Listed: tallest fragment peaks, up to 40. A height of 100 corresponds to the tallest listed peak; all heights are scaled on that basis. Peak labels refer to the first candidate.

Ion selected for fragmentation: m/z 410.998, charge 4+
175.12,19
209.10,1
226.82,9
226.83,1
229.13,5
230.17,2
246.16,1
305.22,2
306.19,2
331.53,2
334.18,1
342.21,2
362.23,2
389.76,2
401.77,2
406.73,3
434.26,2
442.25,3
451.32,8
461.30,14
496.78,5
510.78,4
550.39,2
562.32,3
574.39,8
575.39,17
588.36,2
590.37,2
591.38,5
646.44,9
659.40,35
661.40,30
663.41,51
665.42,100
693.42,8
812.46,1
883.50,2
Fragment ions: {"451.32": "y1", "550.39": "y2", "434.26": "b1", "562.32": "b2", "812.46": "b4", "406.73": "b4^2", "883.50": "b5", "442.25": "b5^2", "510.78": "b6^2", "305.22": "tag ion"}
Ranked matches:
- (tmtpro)-EQIHAHAVK(tmtpro) (probable)
Chemical formula: C61[13C]14H123N17[15N]4O19; Matched intensity: 8%; Bonds covered: 7 of 8; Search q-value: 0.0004; Precursor neutral mass: 1639.963 Da

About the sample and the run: Protease for the digest: trypsin. The measurements were made on Orbitrap Fusion Lumos.